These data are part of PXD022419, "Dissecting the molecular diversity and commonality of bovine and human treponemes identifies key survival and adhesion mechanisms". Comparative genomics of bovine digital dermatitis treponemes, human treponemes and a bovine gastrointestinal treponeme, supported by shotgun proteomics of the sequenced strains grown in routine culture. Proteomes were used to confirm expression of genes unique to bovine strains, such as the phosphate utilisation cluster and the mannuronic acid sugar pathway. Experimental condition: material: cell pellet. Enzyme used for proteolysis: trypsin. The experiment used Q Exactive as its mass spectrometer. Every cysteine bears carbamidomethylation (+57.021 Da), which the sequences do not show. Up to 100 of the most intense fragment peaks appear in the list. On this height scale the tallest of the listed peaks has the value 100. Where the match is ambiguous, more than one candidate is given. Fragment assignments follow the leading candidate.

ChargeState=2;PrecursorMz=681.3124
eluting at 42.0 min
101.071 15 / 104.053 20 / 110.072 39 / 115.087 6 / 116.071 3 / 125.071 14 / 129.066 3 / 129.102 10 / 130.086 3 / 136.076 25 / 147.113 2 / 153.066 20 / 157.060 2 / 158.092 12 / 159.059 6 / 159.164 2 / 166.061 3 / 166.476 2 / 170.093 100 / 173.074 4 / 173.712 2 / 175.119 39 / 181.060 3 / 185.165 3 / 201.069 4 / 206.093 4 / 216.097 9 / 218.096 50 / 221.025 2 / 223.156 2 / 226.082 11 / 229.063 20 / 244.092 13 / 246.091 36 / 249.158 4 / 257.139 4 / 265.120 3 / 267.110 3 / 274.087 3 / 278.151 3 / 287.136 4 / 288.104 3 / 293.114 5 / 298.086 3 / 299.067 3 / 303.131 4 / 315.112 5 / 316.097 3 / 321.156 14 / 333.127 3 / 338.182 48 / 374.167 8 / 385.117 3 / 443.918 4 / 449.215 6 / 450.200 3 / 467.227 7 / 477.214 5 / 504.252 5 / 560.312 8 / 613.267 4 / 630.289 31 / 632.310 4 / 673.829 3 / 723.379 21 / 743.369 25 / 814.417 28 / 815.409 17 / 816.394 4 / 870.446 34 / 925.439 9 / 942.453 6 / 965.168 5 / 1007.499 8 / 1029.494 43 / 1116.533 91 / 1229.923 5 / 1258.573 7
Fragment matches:
175.119	y1
338.182	y2
467.227	y3
630.289	y4
743.369	y5
814.417	y6
942.453	y7
1029.494	y8
1116.533	y9
246.091	b2
333.127	b3
158.092	y1-NH3
321.156	y2-NH3
449.215	y3-H2O
450.200	y3-NH3
613.267	y4-NH3
925.439	y7-NH3
229.063	b2-NH3
315.112	b3-H2O
316.097	b3-NH3
218.096	a2
216.097	int SQ
265.120	int YE-CO
287.136	int SQA
293.114	int YE
303.131	int SSQ
374.167	int SSQA
101.071	imm. Q
104.053	imm. M
136.076	imm. Y
Top candidate: NMSSQALYEYR, 99%
Modified residues: none
Chemical formula: C58H88N16O20S
Calculated mass: 1360.6082 Da
Explained intensity: 58%
Backbone bonds with an ion: 9 of 10
Precursor neutral mass: 1360.610 Da